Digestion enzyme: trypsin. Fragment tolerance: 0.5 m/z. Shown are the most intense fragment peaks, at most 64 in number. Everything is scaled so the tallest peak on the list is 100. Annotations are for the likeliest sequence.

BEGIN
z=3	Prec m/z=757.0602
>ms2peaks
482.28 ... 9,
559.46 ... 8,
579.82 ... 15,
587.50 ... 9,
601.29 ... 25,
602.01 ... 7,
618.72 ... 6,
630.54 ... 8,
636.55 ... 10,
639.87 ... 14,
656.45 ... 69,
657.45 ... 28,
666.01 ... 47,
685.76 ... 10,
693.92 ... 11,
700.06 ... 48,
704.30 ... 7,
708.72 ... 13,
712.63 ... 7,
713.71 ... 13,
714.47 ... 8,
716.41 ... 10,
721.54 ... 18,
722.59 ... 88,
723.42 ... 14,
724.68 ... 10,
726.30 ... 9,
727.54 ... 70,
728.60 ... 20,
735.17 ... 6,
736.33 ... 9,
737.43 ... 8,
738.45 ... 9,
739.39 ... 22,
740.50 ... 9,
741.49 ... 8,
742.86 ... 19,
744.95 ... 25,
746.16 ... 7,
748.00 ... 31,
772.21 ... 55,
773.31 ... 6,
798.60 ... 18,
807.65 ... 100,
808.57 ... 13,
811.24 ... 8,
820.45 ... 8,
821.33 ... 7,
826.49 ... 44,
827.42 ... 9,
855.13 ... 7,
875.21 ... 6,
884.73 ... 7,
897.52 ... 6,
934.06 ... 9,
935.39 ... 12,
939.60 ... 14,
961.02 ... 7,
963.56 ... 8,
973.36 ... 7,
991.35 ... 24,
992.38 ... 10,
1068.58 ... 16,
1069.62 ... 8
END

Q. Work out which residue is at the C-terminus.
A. Arginine, i.e. R.

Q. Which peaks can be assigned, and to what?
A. [(807.65, "b15++"), (722.59, "b13++"), (727.54, "y7"), (656.45, "y6"), (772.21, "b14++"), (700.06, "y19+++"), (666.01, "b12++"), (826.49, "y8"), (657.45, "y6 M+1"), (601.29, "b11++"), (991.35, "b9"), (739.39, "a7"), (728.60, "y7 M+1"), (798.60, "b15-H2O++"), (1068.58, "y10"), (939.60, "y9"), (639.87, "y12++"), (708.72, "y13++"), (992.38, "b9 M+1"), (934.06, "b18++"), (827.42, "y8 M+1"), (820.45, "y15++"), (559.46, "y5"), (1069.62, "y10 M+1"), (973.36, "b9-H2O")]

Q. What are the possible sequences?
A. GDIDTQHSHPLEIVAPGVIDR
ID confidence: firm, 99%
Lower-ranked matches: none

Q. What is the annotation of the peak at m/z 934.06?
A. m/z 934.06 is labelled b18++, which refers to the first 18 residues (GDIDTQHSHPLEIVAPGV), charge 2+.

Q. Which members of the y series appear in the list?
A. y5, y6, y7, y8, y9, y10, y12, y13, y15 and y19.

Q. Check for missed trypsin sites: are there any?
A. Missed cleavages: none.